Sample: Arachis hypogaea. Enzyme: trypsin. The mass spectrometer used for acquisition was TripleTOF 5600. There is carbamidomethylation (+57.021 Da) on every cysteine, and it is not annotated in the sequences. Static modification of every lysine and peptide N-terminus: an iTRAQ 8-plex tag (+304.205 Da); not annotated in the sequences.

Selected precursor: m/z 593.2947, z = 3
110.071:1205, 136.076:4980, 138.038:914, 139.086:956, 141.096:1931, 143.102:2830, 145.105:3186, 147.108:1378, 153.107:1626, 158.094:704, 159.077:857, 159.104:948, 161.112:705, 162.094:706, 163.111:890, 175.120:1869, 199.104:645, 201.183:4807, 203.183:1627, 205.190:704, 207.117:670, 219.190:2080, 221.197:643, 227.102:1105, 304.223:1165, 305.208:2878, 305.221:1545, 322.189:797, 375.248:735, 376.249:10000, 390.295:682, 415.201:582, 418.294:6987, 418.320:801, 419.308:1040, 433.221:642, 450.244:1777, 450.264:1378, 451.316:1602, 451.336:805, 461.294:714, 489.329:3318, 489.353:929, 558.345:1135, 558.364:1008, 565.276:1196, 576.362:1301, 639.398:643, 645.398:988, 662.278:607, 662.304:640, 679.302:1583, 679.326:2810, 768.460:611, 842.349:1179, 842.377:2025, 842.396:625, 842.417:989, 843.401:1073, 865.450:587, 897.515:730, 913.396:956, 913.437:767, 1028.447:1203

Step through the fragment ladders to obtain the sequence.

With m/z 593.2947 and charge 3+, the precursor has a neutral mass of 1776.862 Da.

Take water plus a proton (19.018) as the start and read the y series from the C-terminus:
y1 175.120: +156.102 = R
y2 322.189: +147.069 = F
y3 450.244: +128.055 = Q
y4 565.276: +115.032 = D
y5 679.326: +114.050 = N
y6 842.377: +163.051 = Y
y? 1028.447: +186.070 = a gap that fits W, or A + D, or E + G (order open)
MH+ - last y ion: 749.42 = a gap that this step does not resolve

b ladder as read from the N-terminus, with a proton (1.007) as the base:
b1 376.249: +375.242 = A with the terminal +304.21
b2 489.329: +113.080 = L/I
b3 576.362: +87.033 = S
b? 865.450: +289.088 = a gap that fits C(+57.02) + E (order open)

The complement of y 1028.447 lies 174.07 from b 576.362: a mass that would fit S + S
The complement of y 1028.447 lies 115.02 from b 865.450: a mass that would fit D
The complement of y 842.377 lies 71.05 from b 865.450: A

Reading, N- to C-terminus: ALS[174.07 Da][115.02 Da]AYNDQFR (unresolved stretches are given as masses). L stands for leucine or isoleucine, which have the same mass.

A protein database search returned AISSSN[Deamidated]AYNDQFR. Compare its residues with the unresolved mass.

The gap of 174.07 is SS, calculated 174.064.
The gap of 115.02 is N[Deamidated], calculated 115.027.
The whole peptide comes to 1776.859 Da, against 1776.862 measured.

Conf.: 98%
Annotated peaks:
175.120	y1+
322.189	y2+
450.244	y3+
565.276	y4+
679.326	y5+
842.377	y6+
1028.447	y8+
376.249	b1+
489.329	b2+
576.362	b3+
865.450	b6+
158.094	y1-NH3+
433.221	y3-NH3+
662.278	y5-NH3+
558.364	b3-H2O+
645.398	b4-H2O+
136.076	imm. Y